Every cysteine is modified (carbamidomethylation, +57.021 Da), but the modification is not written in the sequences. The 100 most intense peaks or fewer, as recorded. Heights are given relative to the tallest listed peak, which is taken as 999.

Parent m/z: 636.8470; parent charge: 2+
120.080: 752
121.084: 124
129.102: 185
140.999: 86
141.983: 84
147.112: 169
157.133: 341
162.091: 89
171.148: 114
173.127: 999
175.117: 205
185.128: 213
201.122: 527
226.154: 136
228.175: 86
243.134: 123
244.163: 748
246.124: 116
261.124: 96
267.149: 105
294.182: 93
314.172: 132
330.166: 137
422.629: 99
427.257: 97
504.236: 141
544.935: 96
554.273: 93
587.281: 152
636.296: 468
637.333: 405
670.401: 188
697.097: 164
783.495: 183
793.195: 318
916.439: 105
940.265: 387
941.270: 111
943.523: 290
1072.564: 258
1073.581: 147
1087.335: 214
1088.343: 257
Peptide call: SLECLAEIIPK - 0.99
Molecular formula: C56H97N13O18S
Monoisotopic mass: 1271.6795 Da
Share of listed intensity explained: 46%
Backbone bonds with an ion: 6 of 10
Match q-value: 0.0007
Protein match: Signal recognition particle 14 kDa protein (CELE_F25G6.9, O16928)
Location: 421-431
Protein's organism: Caenorhabditis elegans
Measured neutral mass: 1271.679 Da
Ions assigned: a_2 = 173.127, y_2 = 244.163, b_2 = 201.122, internal LA-CO = 157.133, y_8 = 943.523, y_9 = 1072.564, internal LA = 185.128, y_1-H2O = 129.102, y_7 = 783.495, y_1 = 147.112, b_3 = 330.166, y_2-H2O = 226.154, internal LAE = 314.172, internal LE = 243.134, b_8 = 916.439

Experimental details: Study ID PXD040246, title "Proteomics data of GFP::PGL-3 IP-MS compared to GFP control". organism=Caenorhabditis elegans. The sample: material: embryos; treatment: heat stress (26 °C); extract: GFP-Trap immunoprecipitation. Digestion: trypsin. Note that the data were acquired on Orbitrap Exploris 480 with HCD fragmentation.